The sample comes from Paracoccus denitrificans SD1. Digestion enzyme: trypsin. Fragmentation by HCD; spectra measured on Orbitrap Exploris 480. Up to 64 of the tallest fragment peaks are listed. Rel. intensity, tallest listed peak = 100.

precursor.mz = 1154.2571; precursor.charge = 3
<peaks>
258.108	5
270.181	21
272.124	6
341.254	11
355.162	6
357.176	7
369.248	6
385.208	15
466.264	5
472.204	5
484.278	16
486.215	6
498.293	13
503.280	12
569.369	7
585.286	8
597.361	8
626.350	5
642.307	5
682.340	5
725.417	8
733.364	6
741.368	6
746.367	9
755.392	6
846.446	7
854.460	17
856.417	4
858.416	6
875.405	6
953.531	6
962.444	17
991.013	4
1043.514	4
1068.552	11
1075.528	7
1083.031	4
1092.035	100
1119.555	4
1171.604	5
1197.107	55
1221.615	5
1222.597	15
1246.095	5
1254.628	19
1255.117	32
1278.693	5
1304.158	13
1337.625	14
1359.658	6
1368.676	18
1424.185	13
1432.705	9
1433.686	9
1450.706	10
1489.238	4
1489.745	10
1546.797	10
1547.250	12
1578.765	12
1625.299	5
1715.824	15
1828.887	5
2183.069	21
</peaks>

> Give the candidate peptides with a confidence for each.
VLGVDLQEVDPIPGAEIHQLDFLSEGADEQVK
Est. probability: 0.99
Alternative assignments: none found

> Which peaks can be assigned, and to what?
ion	m/z
QE internal	258.108
b3	270.181
GVD internal	272.124
a4	341.254
PGAE internal	355.162
DLQ internal	357.176
b4	369.248
LGVD internal	385.208
b5-H2O	466.264
QEVD internal	472.204
b5	484.278
y4	503.280
a6	569.369
b6	597.361
b7	725.417
y7	746.367
b8	854.460
y15^2	858.416
y8	875.405
b9	953.531
y9	962.444
y19^2	1043.514
b10	1068.552
y10	1075.528
y20-H2O^2	1083.031
y20^2	1092.035
y22^2	1197.107
y11	1222.597
y23-NH3^2	1246.095
y23^2	1254.628
b12	1278.693
y24^2	1304.158
y12	1337.625
y25-H2O^2	1359.658
y25^2	1368.676
y26-NH3^2	1424.185
y26^2	1432.705
y13-NH3	1433.686
y13	1450.706
y27^2	1489.238
y27^2+i	1489.745
y14	1578.765
y15	1715.824
y16	1828.887
y20	2183.069

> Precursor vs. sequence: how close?
The theoretical value, m/z 1154.2543, yields a relative error of +2.5 ppm.

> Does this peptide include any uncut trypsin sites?
Missed cleavages: none.

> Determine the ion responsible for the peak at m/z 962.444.
Ion y9 is the peak at m/z 962.444: the last 9 residues (SEGADEQVK), charge 1+.